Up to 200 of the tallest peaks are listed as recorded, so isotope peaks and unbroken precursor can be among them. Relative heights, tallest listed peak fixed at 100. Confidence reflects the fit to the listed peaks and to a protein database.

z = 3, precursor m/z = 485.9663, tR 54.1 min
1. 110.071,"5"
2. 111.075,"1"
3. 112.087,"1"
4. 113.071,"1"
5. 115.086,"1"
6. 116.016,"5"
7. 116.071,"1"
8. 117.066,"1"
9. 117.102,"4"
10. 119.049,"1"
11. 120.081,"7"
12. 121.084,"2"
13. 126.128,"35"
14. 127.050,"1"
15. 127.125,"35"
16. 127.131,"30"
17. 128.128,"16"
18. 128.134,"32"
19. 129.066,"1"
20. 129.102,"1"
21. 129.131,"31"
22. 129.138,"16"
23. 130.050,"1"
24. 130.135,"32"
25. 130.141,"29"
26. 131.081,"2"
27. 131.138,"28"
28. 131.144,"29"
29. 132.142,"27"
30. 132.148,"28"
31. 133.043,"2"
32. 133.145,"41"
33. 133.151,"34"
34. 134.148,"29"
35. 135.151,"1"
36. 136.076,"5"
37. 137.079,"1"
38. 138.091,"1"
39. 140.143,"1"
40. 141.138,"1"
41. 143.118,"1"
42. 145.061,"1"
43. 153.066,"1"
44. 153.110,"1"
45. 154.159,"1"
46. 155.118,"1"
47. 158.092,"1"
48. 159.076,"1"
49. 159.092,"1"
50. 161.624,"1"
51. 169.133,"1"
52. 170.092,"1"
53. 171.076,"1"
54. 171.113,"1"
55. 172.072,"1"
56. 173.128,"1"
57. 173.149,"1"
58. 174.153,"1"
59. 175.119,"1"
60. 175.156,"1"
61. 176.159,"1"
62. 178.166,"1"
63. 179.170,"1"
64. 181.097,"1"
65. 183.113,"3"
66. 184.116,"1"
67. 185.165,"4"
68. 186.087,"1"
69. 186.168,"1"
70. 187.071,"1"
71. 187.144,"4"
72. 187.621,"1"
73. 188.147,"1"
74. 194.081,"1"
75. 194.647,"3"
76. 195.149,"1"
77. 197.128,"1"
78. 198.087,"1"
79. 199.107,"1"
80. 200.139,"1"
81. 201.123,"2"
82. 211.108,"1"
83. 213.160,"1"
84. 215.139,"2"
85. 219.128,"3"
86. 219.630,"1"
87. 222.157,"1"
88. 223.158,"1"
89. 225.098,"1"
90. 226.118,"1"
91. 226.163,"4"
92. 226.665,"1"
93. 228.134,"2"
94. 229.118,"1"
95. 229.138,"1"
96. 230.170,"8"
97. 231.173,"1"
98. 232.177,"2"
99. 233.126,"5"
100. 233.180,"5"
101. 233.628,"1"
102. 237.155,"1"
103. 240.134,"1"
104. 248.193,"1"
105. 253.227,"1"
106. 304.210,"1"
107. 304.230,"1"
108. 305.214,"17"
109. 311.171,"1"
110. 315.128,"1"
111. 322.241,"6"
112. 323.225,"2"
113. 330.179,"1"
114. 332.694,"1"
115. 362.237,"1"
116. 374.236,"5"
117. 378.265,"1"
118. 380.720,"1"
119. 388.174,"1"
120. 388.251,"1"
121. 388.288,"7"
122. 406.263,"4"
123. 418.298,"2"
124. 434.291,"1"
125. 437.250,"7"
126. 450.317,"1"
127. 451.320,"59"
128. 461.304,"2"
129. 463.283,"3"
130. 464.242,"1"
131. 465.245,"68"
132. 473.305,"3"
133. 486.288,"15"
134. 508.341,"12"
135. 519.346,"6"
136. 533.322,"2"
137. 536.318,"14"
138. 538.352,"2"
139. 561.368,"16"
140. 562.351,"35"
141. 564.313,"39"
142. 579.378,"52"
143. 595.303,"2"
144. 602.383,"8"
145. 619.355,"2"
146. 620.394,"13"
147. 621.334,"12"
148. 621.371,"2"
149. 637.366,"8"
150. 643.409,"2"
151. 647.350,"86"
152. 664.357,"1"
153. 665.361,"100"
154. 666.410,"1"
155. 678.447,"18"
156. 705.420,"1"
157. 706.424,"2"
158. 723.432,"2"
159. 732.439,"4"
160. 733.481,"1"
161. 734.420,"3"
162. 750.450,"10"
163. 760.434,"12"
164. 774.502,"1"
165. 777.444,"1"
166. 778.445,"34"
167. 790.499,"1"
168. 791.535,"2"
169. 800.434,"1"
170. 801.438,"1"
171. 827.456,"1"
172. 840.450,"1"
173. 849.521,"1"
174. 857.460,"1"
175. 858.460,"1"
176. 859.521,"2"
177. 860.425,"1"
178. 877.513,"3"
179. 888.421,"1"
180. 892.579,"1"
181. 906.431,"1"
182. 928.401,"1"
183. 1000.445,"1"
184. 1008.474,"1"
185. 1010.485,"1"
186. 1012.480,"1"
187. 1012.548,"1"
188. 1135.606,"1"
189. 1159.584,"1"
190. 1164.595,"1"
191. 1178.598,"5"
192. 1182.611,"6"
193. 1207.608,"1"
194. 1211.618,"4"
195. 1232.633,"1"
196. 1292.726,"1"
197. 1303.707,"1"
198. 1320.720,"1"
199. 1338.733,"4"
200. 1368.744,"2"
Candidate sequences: {"[+304.2071]-C[+57.0215]VTLVQK[+304.2071]": "very high, 99%"}
Modified residues: a TMTpro tag on the N-terminus, carbamidomethylation on C1 and a TMTpro tag on K7; Theoretical neutral mass: 1454.8776 Da; Precursor mass error: -0.4 ppm; Explained intensity: 81%; Protein match: Transportin 2 (Tnpo2, D3ZER6); Protein positions: 609-615; Protein's organism: Rattus norvegicus; Measured neutral mass: 1454.877 Da; Residues the ladder does not order: none
Interpreted peaks: reporter = 126.128, reporter = 127.125, reporter = 127.131, reporter = 128.128, reporter = 128.134, reporter = 129.131, reporter = 129.138, reporter = 130.135, reporter = 130.141, reporter = 131.138, reporter = 131.144, reporter = 132.142, reporter = 132.148, C(cam) immonium = 133.043, reporter = 133.145, reporter = 133.151, reporter = 134.148, reporter = 135.151, internal VT-CO = 173.128, internal VT-H2O = 183.113, internal VT-H2O isotope = 184.116, internal LV-CO = 185.165, internal LV-CO isotope = 186.168, internal TL-CO = 187.144, internal TL-CO isotope = 188.147, internal TL-H2O = 197.128, internal VQ-CO = 200.139, internal VT = 201.123, internal LV = 213.160, internal TL = 215.139, y1++ = 226.163, y1++ isotope = 226.665, internal VQ = 228.134, internal VQ isotope = 229.138, cleaved tag = 305.214, y1-NH3 = 434.291, a1 = 437.250, y1 = 451.320, b1 = 465.245, a2 = 536.318, y2-H2O = 561.368, y2-NH3 = 562.351, b2 = 564.313, y2 = 579.378, a3 = 637.366, b3-H2O = 647.350, b3 = 665.361, y3 = 678.447, a4 = 750.450, b4-H2O = 760.434, y4-NH3 = 774.502, b4 = 778.445, y4 = 791.535, a5 = 849.521, b5 = 877.513, y5 = 892.579
Probable second peptide in the scan: [+304.2071]-TLTIGSAGK[+304.2071], charge 3, m/z 485.97; its peaks: y2 = 508.341, b2 = 519.346, b3 = 620.394, y4 = 666.410, y5 = 723.432, b4 = 733.481, b5 = 790.499

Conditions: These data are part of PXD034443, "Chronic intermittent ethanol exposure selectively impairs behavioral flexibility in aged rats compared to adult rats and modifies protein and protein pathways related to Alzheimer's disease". Sample: Rattus norvegicus. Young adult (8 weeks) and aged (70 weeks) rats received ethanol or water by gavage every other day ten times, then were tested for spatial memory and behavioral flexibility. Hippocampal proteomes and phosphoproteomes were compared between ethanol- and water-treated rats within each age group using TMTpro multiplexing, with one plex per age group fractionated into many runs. Recorded for this sample: material: hippocampus; time: young adult (8 weeks old at start); tmt mix: ethanol gavage and water gavage rats; fraction: 14. Proteins were cut into peptides with trypsin. The peptides were measured on Q Exactive HF.